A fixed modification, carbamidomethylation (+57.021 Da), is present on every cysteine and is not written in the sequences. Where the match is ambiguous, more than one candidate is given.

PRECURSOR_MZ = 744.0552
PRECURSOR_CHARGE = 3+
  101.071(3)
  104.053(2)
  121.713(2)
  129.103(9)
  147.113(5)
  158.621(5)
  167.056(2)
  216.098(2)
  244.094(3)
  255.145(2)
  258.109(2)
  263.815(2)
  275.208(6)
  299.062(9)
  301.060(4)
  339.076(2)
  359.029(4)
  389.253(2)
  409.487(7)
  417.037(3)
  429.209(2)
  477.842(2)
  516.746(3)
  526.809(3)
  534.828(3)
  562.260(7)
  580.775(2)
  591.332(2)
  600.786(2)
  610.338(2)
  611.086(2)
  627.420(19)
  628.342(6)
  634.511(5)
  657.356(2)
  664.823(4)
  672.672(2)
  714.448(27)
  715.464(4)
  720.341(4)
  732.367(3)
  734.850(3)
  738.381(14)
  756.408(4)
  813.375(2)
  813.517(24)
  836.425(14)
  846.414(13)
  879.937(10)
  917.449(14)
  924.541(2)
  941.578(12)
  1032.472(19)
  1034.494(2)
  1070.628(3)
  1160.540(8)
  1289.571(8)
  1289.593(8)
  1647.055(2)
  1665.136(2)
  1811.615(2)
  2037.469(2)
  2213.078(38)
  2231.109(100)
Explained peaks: y1 at 147.113, y2 at 275.208, y6 at 627.420, y7 at 714.448, y8 at 813.517, y9 at 941.578, y10 at 1070.628, y12++ at 657.356, b5 at 628.342, b7 at 846.414, b8 at 917.449, b9 at 1032.472, b9++ at 516.746, b10 at 1160.540, b10++ at 580.775, b11 at 1289.571, y1-H2O at 129.103, y9-NH3 at 924.541, y10-H2O++ at 526.809, y11-NH3++ at 591.332, b5-H2O at 610.338, precursor-NH3+++ at 738.381, internal-QS at 216.098, internal-DQ at 244.094, internal-QE at 258.109, imm(Q) at 101.071, imm(M) at 104.053
Rank 1: TRELQSMADQEQVSPAAIKK (firm, 99%)
Calculated monoisotopic mass: 2229.1423 Da
Cleavages seen: 11 of 19
Protein: Pyrroline-5-carboxylate reductase 1, mitochondrial (PYCR1, P32322)
Neutral mass: 2229.144 Da
Order not shown by the fragments: T1-Q5, S6-M7, P15-I18

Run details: The analysed material came from Homo sapiens. Sample conditions: strain: HCT116; material: cells; treatment: DSP crosslinking; extract: immunoprecipitation, on-bead tryptic digest. Enzyme used for proteolysis: trypsin. Measurements were performed with Q Exactive Plus as the instrument. Note that fragments of known charge are reported as if singly charged.